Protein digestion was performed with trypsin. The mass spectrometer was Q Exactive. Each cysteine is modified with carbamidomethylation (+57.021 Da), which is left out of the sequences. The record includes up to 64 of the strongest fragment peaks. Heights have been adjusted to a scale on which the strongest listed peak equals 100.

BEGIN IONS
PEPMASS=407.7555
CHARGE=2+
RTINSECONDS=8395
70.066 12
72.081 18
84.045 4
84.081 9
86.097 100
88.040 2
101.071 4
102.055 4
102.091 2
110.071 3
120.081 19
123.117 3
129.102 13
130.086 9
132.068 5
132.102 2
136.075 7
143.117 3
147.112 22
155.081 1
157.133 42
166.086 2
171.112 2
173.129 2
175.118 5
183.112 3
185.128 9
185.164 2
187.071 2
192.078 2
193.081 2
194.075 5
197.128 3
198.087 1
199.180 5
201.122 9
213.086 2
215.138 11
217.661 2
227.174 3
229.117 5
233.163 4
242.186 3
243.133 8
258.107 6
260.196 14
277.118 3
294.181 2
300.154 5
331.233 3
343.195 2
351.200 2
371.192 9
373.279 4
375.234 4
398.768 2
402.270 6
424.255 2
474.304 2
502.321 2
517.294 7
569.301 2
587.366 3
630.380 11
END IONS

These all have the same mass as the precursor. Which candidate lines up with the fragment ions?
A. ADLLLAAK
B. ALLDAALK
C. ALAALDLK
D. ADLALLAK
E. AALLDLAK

B. The number of matched b and y ions is 4 for A, 7 for B, 4 for C, 5 for D and 2 for E.

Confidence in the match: firm
Annotation: y1 = 147.112, y2 = 260.196, y3 = 331.233, y4 = 402.270, y5 = 517.294, y6 = 630.380, b2 = 185.128, y1-H2O = 129.102, y1-NH3 = 130.086, y2-H2O = 242.186, a2 = 157.133, int. DA = 187.071, int. LL-CO = 199.180, int. LD-CO = 201.122, int. LL = 227.174, int. LD = 229.117, int. DAA = 258.107, int. LDA = 300.154, int. LDAA = 371.192, Imm-K-NH3 = 84.081, Imm-L/I = 86.097, Imm-D = 88.040